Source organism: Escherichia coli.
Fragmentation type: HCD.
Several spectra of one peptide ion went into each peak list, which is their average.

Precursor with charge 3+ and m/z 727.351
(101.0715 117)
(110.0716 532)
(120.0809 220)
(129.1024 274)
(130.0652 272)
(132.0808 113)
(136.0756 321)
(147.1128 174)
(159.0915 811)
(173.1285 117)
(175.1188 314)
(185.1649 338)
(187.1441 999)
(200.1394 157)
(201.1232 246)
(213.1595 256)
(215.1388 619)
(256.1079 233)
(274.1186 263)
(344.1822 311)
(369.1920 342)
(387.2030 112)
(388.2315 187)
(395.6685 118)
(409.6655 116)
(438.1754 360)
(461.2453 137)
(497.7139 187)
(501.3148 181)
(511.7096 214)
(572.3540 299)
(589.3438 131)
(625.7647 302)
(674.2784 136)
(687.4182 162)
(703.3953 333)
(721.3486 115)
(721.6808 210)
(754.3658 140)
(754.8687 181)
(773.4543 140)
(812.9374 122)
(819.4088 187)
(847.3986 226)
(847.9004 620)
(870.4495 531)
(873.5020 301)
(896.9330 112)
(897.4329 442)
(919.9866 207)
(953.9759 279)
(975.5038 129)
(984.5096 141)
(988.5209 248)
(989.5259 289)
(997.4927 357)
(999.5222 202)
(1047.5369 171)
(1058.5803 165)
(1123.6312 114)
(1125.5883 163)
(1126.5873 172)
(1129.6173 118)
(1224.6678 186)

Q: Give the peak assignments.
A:
mz,ion
110.0716,immonium H
159.0915,immonium W
173.1285,SL-CO internal
175.1188,y1+
185.1649,LV-CO internal
201.1232,SL internal
213.1595,LV internal
256.1079,b2-H2O+
274.1186,b2+
369.1920,b3-H2O+
387.2030,b3+
388.2315,y4+
501.3148,y5+
572.3540,y6+
674.2784,b12-NH3++
703.3953,y7+
721.3486,precursor-H2O+++
721.6808,precursor-NH3+++
754.8687,y14++
847.9004,y16++
873.5020,y9+
896.9330,b16++
897.4329,y17++
953.9759,y18++
988.5209,y10+
989.5259,y10+ isotope
997.4927,y19++
1125.5883,y11+
1126.5873,y11+ isotope

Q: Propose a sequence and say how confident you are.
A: WSLVGEHN(deam)MHN(deam)GLMAIAAAR, probability 99%

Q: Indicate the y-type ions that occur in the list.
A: y1, y4, y5, y6, y7, y9, y10, y11, y14, y16, y17, y18 and y19.

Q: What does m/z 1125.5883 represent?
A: m/z 1125.5883 = y11+; the last 11 residues (HNGLMAIAAAR), charge 1+.

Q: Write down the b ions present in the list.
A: b2, b3 and b16.